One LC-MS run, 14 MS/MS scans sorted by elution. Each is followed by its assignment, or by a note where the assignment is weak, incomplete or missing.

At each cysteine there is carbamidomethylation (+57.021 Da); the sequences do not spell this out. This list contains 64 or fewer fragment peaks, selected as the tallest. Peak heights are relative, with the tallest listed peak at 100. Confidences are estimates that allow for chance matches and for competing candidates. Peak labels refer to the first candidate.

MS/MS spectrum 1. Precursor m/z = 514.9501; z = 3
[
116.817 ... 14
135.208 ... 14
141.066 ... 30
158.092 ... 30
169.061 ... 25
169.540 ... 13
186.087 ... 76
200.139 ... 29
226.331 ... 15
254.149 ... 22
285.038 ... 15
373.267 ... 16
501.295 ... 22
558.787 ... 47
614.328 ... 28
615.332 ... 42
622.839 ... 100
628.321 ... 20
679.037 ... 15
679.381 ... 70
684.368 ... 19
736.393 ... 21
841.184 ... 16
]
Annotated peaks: y8++ = 501.30; y10++ +NE = 622.84; y11++ +I = 679.38; b2 +AN = 186.09; y3-NH3++ = 200.14; y10-NH3++ = 614.33; b2-NH3 = 169.06; a2 = 158.09
Best match: ANINEQREATLRK
Confidence: 90%
Alternatives: none
Formula: C63H111N23O22
Share of listed intensity explained: 54%

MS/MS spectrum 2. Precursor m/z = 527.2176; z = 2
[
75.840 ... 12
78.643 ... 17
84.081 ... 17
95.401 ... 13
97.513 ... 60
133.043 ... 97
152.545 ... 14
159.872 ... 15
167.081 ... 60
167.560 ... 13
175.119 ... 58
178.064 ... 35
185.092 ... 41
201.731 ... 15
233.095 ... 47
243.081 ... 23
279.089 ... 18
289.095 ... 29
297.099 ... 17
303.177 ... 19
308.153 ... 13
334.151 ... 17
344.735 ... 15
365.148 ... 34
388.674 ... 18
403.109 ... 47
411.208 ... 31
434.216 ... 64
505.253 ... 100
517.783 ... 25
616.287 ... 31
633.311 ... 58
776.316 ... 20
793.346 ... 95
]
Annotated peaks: y1 +R = 175.12; y2 +Q = 303.18; y3 +M = 434.22; y4 +A = 505.25; y5 +Q = 633.31; y6 +C = 793.35; y5-NH3 = 616.29; y6-NH3 = 776.32; b2-H2O = 243.08; b3-H2O = 403.11; a2 = 233.10; CQ internal = 289.10; imm(C(cam)) = 133.04
Best match: EMCQAMQR
Confidence: 99%
Alternatives: none
Formula: C39H68N14O14S3
Share of listed intensity explained: 58%

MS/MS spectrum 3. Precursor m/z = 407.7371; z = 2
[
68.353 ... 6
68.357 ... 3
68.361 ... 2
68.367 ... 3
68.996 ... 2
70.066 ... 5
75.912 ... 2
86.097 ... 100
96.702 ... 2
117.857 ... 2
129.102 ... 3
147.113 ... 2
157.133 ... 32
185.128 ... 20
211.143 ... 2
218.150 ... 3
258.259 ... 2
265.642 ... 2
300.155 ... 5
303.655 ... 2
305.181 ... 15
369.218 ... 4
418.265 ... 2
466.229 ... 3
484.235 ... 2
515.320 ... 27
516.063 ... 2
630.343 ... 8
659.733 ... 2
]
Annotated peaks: y1 +K = 147.11; y2 +A = 218.15; y3 +S = 305.18; y4 +L = 418.27; y5 +P = 515.32; y6 +D = 630.34; b2 +LA = 185.13; b3 +D = 300.16; y1-H2O = 129.10; a2 = 157.13; PL internal = 211.14; imm(P) = 70.07; imm(L/I) = 86.10
Best match: LADPLSAK
Confidence: 99%
Alternatives: none
Formula: C36H63N9O12
Share of listed intensity explained: 84%

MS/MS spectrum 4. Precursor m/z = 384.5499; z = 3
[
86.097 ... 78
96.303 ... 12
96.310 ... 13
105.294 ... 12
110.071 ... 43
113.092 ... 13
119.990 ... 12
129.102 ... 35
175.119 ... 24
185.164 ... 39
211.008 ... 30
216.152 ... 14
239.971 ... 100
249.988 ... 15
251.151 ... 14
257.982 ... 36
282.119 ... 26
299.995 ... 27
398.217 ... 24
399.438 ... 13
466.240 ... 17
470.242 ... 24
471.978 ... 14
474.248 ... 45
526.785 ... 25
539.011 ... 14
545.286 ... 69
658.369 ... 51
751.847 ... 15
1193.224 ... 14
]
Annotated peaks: y1 +R = 175.12; y4 +PMA = 474.25; y5 +A = 545.29; y6 +L = 658.37; y7++ +H = 398.22; y9++ +GS = 470.24; y10++ +L = 526.79; a2 = 185.16; HL internal = 251.15; GSH internal = 282.12; imm(L/I) = 86.10; imm(H) = 110.07
Best match: VLGSHLAPMAR
Confidence: 99%
Alternatives: none
Formula: C50H86N16O13S
Share of listed intensity explained: 53%

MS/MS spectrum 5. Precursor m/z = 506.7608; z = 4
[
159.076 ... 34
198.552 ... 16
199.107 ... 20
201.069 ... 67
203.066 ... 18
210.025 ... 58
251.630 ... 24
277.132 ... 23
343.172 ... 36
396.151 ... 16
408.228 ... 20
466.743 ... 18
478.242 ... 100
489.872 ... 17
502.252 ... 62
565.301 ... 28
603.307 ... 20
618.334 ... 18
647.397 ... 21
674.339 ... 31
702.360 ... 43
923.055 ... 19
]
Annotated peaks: y4 = 502.25; y4++ = 251.63; y5 +T = 603.31; y6 +A = 674.34; b2 +SA = 159.08; b14-H2O++ = 702.36
Best match: SASDGKLGYKTEIATPEEK
Confidence: 60%
Alternatives: something else [40%]

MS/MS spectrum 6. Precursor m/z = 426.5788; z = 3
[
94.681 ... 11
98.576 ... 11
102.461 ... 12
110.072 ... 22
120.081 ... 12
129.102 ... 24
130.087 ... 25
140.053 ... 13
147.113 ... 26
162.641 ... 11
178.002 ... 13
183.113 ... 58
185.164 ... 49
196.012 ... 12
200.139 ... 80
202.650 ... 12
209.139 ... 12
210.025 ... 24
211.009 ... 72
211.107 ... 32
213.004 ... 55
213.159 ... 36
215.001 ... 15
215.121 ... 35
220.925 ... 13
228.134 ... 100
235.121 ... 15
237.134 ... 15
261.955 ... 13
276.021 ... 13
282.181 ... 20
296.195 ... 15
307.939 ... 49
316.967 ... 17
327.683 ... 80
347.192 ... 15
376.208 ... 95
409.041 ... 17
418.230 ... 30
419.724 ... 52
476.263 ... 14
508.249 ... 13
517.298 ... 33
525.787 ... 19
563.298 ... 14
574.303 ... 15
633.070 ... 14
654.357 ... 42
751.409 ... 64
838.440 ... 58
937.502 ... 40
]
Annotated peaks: y1 +K = 147.11; y3 +AE = 347.19; y4 +A = 418.23; y5 +V = 517.30; y6 +H = 654.36; y6++ = 327.68; y7 +P = 751.41; y7++ = 376.21; y8 +S = 838.44; y8++ = 419.72; y9 +V = 937.50; b2 +LN = 228.13; y1-H2O = 129.10; y1-NH3 = 130.09; y11-NH3++ = 574.30; b2-NH3 = 211.11; a2 = 200.14; LV-CO internal = 185.16; HV-CO internal = 209.14; LV internal = 213.16; HV internal = 237.13; PHVAA internal = 476.26; imm(H) = 110.07
Best match: LNLVSPHVAAEK
Confidence: 99%
Alternatives: none
Formula: C57H96N16O17
Share of listed intensity explained: 62%

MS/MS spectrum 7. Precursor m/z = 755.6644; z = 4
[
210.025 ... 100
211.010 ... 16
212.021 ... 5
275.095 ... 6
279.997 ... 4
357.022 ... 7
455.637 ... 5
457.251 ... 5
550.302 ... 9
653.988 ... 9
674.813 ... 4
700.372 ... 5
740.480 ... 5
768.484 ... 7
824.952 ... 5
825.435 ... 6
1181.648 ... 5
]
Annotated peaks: y4 = 457.25; y7 +GSV = 700.37; y12 = 1181.65; b7 = 768.48; y9-NH3 = 825.44; a7 = 740.48
Best match: IRDKAAIPTQEVLM[Oxidation]QKPELAAGSVPNAR
Confidence: 60%
Alternatives: something else [40%]

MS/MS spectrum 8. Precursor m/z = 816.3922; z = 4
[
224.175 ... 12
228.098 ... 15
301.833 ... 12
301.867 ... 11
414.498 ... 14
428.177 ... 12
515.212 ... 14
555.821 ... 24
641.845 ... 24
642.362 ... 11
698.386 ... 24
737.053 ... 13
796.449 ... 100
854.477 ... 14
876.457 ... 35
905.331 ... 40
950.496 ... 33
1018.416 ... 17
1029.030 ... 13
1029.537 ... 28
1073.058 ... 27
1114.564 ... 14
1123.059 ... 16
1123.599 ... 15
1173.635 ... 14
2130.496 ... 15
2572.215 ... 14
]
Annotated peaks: y10++ = 555.82; y12++ +GD = 641.85; y13++ +I = 698.39; y15++ +PV = 796.45; y16++ +C = 876.46; y19++ +GTF = 1029.03; y21++ +TS = 1123.06; b4 = 428.18; b5 +S = 515.21; b9 = 905.33; b10 +I = 1018.42; y5-NH3 = 642.36; y21-NH3++ = 1114.56; y19++ M+1 = 1029.54
Best match: SPNESSMGDITSGTFCPVIGDASVPPEKARR
Confidence: 90%
Alternatives: none
Formula: C136H220N40O49S2
Share of listed intensity explained: 64%

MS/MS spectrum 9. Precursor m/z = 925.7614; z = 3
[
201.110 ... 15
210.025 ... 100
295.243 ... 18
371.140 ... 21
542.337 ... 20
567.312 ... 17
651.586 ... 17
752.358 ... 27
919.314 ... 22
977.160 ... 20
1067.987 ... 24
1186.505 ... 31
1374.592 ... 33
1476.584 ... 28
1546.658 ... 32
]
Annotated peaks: y6 = 752.36; y10 = 1186.51; y12 +GM = 1374.59; y14 +AT = 1546.66; y19++ = 1067.99
Best match: WGQGVLTEETKATGMTSMDNYVNSR
Confidence: 60%
Alternatives: something else [40%]

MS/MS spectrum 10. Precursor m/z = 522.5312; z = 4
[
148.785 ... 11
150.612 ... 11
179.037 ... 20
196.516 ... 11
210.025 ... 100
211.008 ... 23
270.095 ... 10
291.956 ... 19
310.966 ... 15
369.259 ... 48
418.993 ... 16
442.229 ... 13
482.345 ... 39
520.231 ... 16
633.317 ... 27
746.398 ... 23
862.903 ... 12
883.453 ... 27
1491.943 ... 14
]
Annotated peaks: y4 = 520.23; y5 +L = 633.32; y6 +I = 746.40; y7 +H = 883.45; y7++ = 442.23; b3 +RLV = 369.26; b4 +L = 482.35
Best match: RLVLCTGQLYHILNACR
Confidence: 90%
Alternatives: none
Formula: C90H151N29O24S2
Share of listed intensity explained: 42%

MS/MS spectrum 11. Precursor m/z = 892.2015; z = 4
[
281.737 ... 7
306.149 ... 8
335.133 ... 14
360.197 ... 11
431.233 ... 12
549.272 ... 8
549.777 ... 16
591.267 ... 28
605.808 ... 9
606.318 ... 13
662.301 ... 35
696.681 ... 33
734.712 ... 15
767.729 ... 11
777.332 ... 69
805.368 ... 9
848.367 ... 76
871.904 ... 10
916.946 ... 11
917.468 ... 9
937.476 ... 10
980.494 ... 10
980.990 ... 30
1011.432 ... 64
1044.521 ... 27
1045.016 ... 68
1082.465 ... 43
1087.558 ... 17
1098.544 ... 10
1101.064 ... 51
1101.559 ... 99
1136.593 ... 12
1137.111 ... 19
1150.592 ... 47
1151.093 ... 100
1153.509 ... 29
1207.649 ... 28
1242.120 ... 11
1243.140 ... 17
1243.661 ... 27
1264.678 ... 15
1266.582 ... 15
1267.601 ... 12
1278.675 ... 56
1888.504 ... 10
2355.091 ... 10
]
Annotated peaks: y3 +QGR = 360.20; y4 +A = 431.23; y5 +C = 591.27; y6 +A = 662.30; y7 +D = 777.33; y8 +A = 848.37; y9 +Y = 1011.43; y10 +A = 1082.47; y11 +A = 1153.51; y12 +L = 1266.58; b9++ = 549.27; b10++ +L = 605.81; b16++ = 980.49; b17++ +Q = 1044.52; b17+++ = 696.68; b18++ +L = 1101.06; b19++ +V = 1150.59; b18++ M+1 = 1101.56; b19++ M+1 = 1151.09
Best match: VRVNPCLEELSSYRQQQLVLAAYADACAQGR
Confidence: 90%
Alternatives: none
Formula: C151H245N47O49S2
Share of listed intensity explained: 62%
Protein's organism: Trypanosoma cruzi

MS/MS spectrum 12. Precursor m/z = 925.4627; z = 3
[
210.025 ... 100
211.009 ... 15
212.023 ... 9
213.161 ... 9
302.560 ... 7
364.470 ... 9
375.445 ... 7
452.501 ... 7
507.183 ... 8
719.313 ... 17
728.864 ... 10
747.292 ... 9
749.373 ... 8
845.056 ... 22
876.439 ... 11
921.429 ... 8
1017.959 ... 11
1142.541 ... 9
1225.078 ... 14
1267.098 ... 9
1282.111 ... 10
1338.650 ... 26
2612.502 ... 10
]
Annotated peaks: y6 = 719.31; y9 +FYI = 1142.54; y11 +PV = 1338.65; y17++ = 1017.96; y21++ = 1225.08; b2 +LV = 213.16
Best match: LVLDSVLNNETTHPVFYIPNDMSR
Confidence: 90%
Alternatives: none
Formula: C123H192N32O39S
Share of listed intensity explained: 25%
Protein's organism: Trypanosoma cruzi

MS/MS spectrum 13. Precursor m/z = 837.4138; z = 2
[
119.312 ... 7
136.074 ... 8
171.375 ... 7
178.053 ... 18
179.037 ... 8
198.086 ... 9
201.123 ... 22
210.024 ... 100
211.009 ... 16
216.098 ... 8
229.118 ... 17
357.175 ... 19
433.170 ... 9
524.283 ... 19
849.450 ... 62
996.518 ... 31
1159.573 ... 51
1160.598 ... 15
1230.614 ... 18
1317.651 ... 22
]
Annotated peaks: y4 = 524.28; y7 +PLD = 849.45; y8 +F = 996.52; y9 +Y = 1159.57; y10 +A = 1230.61; y11 +S = 1317.65; b2 +DL = 229.12; b3 +Q = 357.18; a2 = 201.12; QS-H2O internal = 198.09; QS internal = 216.10; imm(Y) = 136.07
Best match: DLQSAYFPLDTFTR
Confidence: 99%
Alternatives: none
Formula: C77H112N18O24
Share of listed intensity explained: 61%
Protein's organism: Trypanosoma cruzi

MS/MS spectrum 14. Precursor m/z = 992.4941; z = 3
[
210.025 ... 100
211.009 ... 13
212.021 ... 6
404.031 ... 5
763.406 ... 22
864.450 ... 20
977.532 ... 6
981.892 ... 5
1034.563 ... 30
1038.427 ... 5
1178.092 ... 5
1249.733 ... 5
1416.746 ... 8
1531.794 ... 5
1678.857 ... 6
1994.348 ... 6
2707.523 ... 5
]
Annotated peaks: y7 = 763.41; y8 +T = 864.45; y9 +I = 977.53; y10 +G = 1034.56
Best match: YCALKDASEFIFDGPNLGITPYGGLTR
Confidence: 60%
Alternatives: something else [40%]

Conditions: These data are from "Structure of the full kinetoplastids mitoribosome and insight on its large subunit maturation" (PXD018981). The study covers Leishmania tarentolae and Trypanosoma cruzi cruzi. Cryo-EM study of mitoribosomes purified from the kinetoplastid parasites Leishmania tarentolae and Trypanosoma cruzi. Proteomics of the purified mitoribosome samples identifies their protein composition. The two species are analysed separately, without a treatment comparison. Proteins were digested with trypsin. Note that the instrument was Q Exactive.